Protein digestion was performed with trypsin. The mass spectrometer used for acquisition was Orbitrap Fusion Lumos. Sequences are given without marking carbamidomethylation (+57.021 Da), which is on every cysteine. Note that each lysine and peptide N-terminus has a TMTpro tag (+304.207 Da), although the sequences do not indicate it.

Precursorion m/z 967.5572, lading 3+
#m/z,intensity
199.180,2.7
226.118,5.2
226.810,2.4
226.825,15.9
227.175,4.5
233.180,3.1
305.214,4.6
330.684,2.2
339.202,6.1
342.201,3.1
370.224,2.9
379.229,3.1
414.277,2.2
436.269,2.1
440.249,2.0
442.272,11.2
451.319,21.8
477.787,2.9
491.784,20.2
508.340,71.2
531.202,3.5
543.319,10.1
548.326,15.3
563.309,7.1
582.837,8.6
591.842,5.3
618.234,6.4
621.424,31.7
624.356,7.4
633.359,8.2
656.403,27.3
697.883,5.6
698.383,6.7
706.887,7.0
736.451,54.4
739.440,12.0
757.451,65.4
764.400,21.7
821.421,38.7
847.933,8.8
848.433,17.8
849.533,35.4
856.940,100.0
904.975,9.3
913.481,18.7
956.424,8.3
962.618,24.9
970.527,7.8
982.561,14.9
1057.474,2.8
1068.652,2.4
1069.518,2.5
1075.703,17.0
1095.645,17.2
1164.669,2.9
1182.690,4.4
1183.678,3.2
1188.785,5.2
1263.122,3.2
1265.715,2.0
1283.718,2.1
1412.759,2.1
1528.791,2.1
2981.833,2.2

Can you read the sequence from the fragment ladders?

The precursor sits at m/z 967.5572 with charge 3+, so the neutral mass is 2899.650 Da.

y series, reading in from the C-terminus, initial value water plus a proton (19.018):
y1 451.319: +432.301 = K(+304.21)
y2 508.340: +57.021 = G
y3 621.424: +113.084 = L/I
y4 736.451: +115.027 = D
y5 849.533: +113.082 = L/I
y6 962.618: +113.085 = L/I
y7 1075.703: +113.085 = L/I
y8 1188.785: +113.082 = L/I
Step from the final y ion to the whole peptide (MH+): 1711.87 = an unresolved gap

b ladder (N-terminus first), start = proton (1.007):
b1 442.272: +441.265 = H with the terminal +304.21
b2 543.319: +101.047 = T
b3 656.403: +113.084 = L/I
b4 757.451: +101.048 = T
b6 982.561: +225.110 = perhaps P + Q (order unknown)
b7 1095.645: +113.084 = L/I
b9 1283.718: +188.073 = perhaps G + M, or S + T (order unknown)
b10 1412.759: +129.041 = E

b 1412.759 plus y 1188.785 differs from the neutral mass plus two protons by 300.12 = perhaps H + Y, or N + W (order unknown)

What the steps support is HTLT[gap 225.110]L[gap 188.073]E[gap 300.12]LLLLDLGK; they leave the rest open. Leu and Ile weigh the same, so both are written L.

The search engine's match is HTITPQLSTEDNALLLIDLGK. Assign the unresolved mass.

225.110: PQ, 225.111 by calculation
188.073: ST, 188.080 by calculation
300.12: DNA, 300.107 by calculation
Its calculated mass is 2899.652 Da, and the precursor gives 2899.650.

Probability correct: 99%
What each peak is:
mz,ion
199.180,internal-LL-CO
226.118,internal-PQ
227.175,internal-LL
305.214,whole tag
339.202,internal-PQL
342.201,internal-LID
370.224,b4-H2O²⁺
379.229,b4²⁺
414.277,a1
440.249,internal-ITPQ
442.272,b1
451.319,y1
491.784,b6²⁺
508.340,y2
543.319,b2
548.326,b7²⁺
582.837,b8-H2O²⁺
591.842,b8²⁺
621.424,y3
633.359,b9-H2O²⁺
656.403,b3
697.883,b10-H2O²⁺
698.383,b10-H2O²⁺+i
706.887,b10²⁺
736.451,y4
739.440,b4-H2O
757.451,b4
764.400,b11²⁺
821.421,b12²⁺
847.933,b13-H2O²⁺
848.433,b13-NH3²⁺
849.533,y5
856.940,b13²⁺
904.975,b14-NH3²⁺
913.481,b14²⁺
962.618,y6
982.561,b6
1075.703,y7
1095.645,b7
1164.669,b8-H2O
1188.785,y8
1265.715,b9-H2O
1283.718,b9
1412.759,b10